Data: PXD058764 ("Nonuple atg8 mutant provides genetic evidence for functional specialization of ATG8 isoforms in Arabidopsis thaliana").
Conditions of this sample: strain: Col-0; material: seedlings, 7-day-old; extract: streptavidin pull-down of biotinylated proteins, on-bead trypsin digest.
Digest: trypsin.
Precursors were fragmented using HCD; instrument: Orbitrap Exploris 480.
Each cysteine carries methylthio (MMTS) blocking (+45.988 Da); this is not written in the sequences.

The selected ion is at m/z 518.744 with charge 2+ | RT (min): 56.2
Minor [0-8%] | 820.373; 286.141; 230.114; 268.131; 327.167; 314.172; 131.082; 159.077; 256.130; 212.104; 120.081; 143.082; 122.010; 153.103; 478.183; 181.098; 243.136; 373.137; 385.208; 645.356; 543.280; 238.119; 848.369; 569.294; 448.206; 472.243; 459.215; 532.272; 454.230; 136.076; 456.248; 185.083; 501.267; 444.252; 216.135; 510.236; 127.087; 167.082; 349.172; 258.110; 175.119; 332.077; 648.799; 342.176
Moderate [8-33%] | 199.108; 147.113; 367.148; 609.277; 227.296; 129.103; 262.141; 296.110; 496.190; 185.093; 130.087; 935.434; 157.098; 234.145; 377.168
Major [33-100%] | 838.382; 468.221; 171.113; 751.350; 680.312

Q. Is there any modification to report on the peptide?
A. No reportable modification.

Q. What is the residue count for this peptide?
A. A total of 10 residues.

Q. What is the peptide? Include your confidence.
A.
1) TPSAALEACK, probability 99%

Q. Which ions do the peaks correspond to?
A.
- 129.103: y(1)-H2O
- 130.087: y(1)-NH3
- 131.082: internal SA-CO
- 143.082: internal AA
- 147.113: y(1)
- 157.098: internal PS-CO
- 159.077: internal SA
- 167.082: internal PS-H2O
- 171.113: a(2)
- 181.098: b(2)-H2O
- 185.093: internal PS
- 199.108: b(2)
- 212.104: internal SAA-H2O
- 230.114: internal SAA
- 238.119: internal PSA-H2O
- 243.136: internal LE
- 256.130: internal PSA
- 268.131: b(3)-H2O
- 286.141: b(3)
- 296.110: y(2)
- 314.172: internal ALE
- 327.167: internal PSAA
- 367.148: y(3)
- 385.208: internal AALE
- 459.215: y(9)-H2O^2
- 468.221: y(9)^2
- 478.183: y(4)-H2O
- 496.190: y(4)
- 510.236: precursor-NH3^2
- 569.294: internal PSAALE
- 609.277: y(5)
- 680.312: y(6)
- 751.350: y(7)
- 820.373: y(8)-H2O
- 838.382: y(8)
- 935.434: y(9)

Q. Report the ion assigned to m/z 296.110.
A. m/z 296.110 is y(2): the last 2 residues (CK), charge 1+.

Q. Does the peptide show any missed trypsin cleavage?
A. There are none.

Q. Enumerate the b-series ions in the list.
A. b2 and b3.

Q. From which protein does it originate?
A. (thale cress) hypothetical protein (AT9943_LOCUS19757, A0A7G2FCN3), residues 296 to 305 (shared; other genes: 2).